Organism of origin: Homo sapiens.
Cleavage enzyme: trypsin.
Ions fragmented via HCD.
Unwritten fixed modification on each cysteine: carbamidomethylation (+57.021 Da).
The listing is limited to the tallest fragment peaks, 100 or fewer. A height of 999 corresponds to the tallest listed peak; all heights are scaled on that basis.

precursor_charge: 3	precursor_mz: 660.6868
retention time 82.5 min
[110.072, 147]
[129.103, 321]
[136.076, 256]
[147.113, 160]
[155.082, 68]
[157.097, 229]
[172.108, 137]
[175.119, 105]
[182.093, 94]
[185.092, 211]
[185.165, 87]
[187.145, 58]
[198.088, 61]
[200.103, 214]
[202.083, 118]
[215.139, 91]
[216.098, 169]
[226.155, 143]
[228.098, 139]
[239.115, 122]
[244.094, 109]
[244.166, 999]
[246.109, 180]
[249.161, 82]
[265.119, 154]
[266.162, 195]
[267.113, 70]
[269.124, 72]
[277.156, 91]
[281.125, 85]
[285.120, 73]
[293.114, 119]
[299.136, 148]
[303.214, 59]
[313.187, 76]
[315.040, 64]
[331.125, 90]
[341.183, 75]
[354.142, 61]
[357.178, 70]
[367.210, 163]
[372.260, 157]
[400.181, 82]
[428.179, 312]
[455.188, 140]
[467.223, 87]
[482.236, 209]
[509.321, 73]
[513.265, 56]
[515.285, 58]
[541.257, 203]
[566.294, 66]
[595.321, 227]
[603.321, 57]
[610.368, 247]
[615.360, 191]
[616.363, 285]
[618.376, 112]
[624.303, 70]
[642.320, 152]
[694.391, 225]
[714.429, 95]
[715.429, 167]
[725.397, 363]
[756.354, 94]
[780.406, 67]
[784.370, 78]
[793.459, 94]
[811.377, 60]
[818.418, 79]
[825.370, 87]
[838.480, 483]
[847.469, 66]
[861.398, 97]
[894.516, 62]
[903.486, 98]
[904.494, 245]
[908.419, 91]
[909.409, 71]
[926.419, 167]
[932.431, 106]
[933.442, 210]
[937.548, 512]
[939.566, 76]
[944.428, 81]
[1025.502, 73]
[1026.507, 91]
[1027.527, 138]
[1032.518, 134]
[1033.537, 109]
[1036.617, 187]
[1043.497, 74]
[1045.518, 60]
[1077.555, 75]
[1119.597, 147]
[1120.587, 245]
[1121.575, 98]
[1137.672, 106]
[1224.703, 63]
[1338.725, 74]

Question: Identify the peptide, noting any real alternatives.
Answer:
* PSNELTNSTVVIDTHKPK [99%]

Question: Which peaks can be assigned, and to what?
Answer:
110.072,H immonium
129.103,y1-H2O
147.113,y1
157.097,a2
185.092,b2
226.155,y2-H2O
244.166,y2
281.125,b3-H2O
299.136,b3
331.125,internal-SNE
354.142,internal-DTH
357.178,internal-NEL
367.210,internal-THK
372.260,y3
400.181,a4
428.179,b4
467.223,internal-IDTH
482.236,internal-DTHK
509.321,y4
610.368,y5
624.303,b6-H2O
725.397,y6
756.354,b7
825.370,b8-H2O
838.480,y7
926.419,b9-H2O
937.548,y8
944.428,b9
1036.617,y9
1043.497,b10
1137.672,y10
1224.703,y11